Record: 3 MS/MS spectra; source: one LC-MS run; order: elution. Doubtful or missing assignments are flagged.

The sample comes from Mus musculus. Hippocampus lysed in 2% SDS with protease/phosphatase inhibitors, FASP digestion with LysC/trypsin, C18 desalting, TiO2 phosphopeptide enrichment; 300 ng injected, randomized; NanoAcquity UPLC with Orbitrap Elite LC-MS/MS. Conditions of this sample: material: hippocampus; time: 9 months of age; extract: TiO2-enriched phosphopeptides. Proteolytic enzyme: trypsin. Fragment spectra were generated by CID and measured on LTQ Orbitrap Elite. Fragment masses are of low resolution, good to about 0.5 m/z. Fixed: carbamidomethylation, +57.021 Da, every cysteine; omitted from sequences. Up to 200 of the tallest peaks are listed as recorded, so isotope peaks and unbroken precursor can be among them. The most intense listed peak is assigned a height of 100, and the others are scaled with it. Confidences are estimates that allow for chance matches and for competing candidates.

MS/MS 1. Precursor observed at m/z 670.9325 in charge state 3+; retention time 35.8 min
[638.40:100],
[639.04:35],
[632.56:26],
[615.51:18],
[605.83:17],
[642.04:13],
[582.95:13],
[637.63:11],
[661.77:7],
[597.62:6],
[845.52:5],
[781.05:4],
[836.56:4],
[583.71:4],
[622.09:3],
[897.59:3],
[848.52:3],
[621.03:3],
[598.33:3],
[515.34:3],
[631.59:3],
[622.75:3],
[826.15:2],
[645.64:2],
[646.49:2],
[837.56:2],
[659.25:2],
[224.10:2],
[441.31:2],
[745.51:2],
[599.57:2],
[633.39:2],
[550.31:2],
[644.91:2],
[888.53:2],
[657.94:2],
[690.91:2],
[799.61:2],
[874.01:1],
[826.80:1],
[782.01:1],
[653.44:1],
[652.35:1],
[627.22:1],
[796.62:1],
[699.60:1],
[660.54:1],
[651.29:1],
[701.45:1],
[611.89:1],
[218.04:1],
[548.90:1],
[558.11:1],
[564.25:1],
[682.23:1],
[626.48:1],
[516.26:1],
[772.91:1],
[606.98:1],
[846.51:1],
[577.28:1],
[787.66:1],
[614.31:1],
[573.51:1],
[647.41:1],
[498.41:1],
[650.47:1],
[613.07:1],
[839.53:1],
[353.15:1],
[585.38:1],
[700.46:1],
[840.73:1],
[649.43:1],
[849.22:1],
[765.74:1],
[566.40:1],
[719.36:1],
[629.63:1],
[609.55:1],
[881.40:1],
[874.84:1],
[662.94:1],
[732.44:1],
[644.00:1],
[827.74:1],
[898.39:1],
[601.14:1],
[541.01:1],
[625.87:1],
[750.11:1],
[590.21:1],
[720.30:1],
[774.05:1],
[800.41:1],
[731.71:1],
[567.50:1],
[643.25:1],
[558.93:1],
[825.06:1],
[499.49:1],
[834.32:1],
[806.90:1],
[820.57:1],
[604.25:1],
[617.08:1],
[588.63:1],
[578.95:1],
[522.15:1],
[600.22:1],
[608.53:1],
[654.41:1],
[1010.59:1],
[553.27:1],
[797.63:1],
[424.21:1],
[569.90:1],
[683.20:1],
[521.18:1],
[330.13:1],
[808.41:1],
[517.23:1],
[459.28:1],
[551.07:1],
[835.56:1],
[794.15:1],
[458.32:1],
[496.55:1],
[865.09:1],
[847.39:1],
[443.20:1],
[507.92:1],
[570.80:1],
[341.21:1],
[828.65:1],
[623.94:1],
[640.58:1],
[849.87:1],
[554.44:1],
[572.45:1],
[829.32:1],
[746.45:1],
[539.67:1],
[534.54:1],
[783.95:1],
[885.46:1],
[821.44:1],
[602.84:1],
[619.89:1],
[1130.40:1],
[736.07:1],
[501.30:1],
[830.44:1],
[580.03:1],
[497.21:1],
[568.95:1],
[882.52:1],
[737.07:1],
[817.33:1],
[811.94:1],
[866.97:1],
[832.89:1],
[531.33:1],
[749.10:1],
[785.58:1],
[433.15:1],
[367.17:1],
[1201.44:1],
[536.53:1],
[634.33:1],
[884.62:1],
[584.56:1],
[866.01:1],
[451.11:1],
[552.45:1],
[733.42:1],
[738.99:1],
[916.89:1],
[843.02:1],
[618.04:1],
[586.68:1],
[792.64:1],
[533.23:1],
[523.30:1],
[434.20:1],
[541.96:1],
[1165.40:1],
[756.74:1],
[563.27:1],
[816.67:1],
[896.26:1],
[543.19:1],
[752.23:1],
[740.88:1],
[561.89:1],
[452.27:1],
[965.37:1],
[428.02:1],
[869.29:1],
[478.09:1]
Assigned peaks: -
Possible sequences: unassigned

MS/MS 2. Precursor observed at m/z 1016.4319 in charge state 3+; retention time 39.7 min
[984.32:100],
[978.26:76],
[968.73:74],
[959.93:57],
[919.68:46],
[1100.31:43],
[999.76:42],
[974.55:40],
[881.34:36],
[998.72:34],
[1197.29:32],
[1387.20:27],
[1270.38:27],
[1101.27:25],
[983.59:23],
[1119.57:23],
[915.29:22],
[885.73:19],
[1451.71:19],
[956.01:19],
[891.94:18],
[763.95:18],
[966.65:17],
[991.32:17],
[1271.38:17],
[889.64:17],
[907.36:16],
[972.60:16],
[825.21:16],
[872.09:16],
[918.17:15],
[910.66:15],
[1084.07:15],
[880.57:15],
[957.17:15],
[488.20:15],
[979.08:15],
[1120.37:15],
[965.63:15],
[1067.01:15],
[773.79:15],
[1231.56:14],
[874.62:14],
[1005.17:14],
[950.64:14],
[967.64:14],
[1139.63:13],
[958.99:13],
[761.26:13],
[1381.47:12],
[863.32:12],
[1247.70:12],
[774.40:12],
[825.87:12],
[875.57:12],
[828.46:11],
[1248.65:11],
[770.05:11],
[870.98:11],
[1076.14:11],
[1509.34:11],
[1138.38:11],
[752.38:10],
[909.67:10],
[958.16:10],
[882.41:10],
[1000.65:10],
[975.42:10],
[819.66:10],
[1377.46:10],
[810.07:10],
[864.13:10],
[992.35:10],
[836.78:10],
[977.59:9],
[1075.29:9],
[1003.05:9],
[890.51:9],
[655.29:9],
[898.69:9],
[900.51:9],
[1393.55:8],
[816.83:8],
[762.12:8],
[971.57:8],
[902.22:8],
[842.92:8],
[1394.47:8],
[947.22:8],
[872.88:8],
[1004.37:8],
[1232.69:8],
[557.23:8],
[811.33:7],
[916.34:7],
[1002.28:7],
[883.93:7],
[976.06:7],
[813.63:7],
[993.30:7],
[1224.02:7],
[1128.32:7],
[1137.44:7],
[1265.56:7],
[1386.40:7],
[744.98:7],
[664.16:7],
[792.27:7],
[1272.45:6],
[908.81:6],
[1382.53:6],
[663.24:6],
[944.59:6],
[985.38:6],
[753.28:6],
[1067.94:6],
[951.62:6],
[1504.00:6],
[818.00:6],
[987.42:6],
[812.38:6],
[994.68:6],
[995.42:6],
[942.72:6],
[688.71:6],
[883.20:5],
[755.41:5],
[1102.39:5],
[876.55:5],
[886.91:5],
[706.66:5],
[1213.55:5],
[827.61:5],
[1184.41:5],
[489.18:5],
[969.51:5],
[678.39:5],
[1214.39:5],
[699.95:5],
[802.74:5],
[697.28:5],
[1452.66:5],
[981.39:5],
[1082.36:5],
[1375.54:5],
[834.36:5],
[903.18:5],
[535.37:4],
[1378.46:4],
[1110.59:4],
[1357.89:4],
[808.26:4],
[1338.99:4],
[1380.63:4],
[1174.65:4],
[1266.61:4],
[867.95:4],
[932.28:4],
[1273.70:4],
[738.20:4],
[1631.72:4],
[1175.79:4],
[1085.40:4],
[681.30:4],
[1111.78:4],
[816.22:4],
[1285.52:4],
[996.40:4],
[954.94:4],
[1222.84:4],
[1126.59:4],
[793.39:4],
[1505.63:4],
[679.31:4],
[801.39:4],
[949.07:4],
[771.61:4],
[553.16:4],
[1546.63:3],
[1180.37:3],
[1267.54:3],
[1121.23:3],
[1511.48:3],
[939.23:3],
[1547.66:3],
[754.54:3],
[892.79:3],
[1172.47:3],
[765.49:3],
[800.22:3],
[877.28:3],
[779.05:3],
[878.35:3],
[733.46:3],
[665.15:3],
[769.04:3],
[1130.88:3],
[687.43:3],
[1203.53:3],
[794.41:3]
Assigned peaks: 488.20 = y4; 655.29 = y5 +S[Phospho]; 770.05 = y6 +D; 1100.31 = y9 +SDQ; 1213.55 = y10 +L; 1270.38 = y11 +G; 763.95 = y13²⁺ +QQ; 891.94 = y15²⁺ +QQ; 956.01 = y16²⁺ +Q; 1084.07 = y18²⁺ +QQ; 553.16 = b5; 681.30 = b6 +Q; 881.34 = b8 +EA; 1137.44 = b10 +QQ; 1265.56 = b11 +Q; 1393.55 = b12 +Q; 761.26 = b13²⁺ +Q; 889.64 = b15²⁺ +QQ; 918.17 = b16²⁺ +G; 974.55 = b17²⁺ +L; 1139.63 = b20²⁺ +SDQ; 1197.29 = b21²⁺ +D; 557.23 = y5-H3PO4; 800.22 = y7-H3PO4; 915.29 = y8-H3PO4; 1002.28 = y9-H3PO4; 1172.47 = y11-H3PO4; 1381.47 = y12-NH3; 842.92 = y15-H3PO4²⁺; 863.32 = b8-H2O; 991.32 = b9-H2O; 1231.56 = b22-H3PO4²⁺; 489.18 = y4 M+1; 882.41 = b8 M+1; 916.34 = y8-H3PO4 M+1; 992.35 = b9-H2O M+1; 1101.27 = y9 M+1; 1214.39 = y10 M+1; 1266.61 = b11 M+1; 1271.38 = y11 M+1; 1382.53 = y12-NH3 M+1; 1394.47 = b12 M+1
Possible sequences:
* EHQASQEAQQQQQQQGLSDQDS[Phospho]PDEK [0.90]
Molecular formula: C117H184N39O55P; Monoisotopic mass: 3046.2538 Da; Matched intensity: 27%; Source protein: Transmembrane and coiled-coil domains protein 2 (Tmcc2, Q80W04)

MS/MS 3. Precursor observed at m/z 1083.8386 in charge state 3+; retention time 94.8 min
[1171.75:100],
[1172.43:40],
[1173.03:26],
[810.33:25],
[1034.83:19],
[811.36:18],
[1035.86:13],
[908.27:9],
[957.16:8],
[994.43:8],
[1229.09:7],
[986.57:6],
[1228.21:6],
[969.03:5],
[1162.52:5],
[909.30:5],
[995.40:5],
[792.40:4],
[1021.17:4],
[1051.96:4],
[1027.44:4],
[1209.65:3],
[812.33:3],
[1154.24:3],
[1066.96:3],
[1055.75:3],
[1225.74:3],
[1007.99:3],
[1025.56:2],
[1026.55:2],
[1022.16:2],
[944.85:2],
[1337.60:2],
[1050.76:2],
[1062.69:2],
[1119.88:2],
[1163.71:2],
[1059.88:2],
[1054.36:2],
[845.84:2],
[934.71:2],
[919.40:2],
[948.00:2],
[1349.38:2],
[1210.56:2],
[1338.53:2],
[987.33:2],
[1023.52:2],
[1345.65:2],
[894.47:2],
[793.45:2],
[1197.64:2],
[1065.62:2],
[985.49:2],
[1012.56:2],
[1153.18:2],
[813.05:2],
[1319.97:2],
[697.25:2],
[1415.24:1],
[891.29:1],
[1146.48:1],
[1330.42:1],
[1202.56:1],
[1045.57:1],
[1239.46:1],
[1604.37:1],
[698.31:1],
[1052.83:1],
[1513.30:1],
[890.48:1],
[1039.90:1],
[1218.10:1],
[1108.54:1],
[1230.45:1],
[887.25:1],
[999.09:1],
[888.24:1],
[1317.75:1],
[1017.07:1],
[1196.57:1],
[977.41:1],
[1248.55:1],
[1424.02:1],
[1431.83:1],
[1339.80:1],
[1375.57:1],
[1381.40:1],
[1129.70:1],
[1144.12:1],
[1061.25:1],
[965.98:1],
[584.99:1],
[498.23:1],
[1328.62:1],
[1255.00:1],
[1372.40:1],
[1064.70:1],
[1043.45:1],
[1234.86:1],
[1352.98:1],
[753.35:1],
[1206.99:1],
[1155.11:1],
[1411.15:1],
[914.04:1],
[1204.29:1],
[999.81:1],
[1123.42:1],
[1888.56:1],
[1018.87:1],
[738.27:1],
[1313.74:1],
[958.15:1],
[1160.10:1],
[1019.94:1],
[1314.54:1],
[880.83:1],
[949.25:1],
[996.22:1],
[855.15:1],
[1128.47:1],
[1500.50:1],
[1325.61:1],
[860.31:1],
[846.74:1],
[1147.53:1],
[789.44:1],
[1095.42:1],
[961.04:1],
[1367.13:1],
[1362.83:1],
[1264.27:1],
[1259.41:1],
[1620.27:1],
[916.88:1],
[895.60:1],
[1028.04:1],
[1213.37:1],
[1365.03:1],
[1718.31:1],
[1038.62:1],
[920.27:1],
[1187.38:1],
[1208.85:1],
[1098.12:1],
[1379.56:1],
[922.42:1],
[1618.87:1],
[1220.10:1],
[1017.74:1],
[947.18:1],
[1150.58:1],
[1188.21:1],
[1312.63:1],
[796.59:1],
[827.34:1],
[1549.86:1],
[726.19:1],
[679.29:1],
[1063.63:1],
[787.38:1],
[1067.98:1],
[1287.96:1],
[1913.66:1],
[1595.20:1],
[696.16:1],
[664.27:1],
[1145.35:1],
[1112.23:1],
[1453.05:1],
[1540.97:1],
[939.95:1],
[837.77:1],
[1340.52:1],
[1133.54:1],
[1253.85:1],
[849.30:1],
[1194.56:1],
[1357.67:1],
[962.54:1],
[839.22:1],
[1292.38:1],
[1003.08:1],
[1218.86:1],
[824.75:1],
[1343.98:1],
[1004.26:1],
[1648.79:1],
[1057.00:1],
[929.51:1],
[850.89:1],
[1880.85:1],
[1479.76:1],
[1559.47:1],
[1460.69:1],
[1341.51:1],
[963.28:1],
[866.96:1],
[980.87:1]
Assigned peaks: 810.33 = y8; 994.43 = y10 +PS; 957.16 = y19²⁺; 1021.17 = y20²⁺ +Q; 1228.21 = y24²⁺; 908.27 = b9; 1062.69 = b11 +PG; 1209.65 = b12 +F; 1027.44 = b20²⁺; 792.40 = y8-H2O; 948.00 = y19-H2O²⁺; 1162.52 = y23-H2O²⁺; 944.85 = b19-H2O²⁺; 1171.75 = y23²⁺ or b24-H3PO4²⁺; 793.45 = y8-H2O M+1; 909.30 = b9 M+1; 995.40 = y10 M+1; 1063.63 = b11 M+1; 1210.56 = b12 M+1
Possible sequences:
* LGGSAES[Phospho]LIPGFQPTQGDAFTTPSFSAGTAEK [0.50]
* LGGS[Phospho]AESLIPGFQPTQGDAFTTPSFSAGTAEK [0.35]
Same sequence; the site is what is uncertain.
Source protein: AP2-associated protein kinase 1 (Aak1, Q3UHJ0)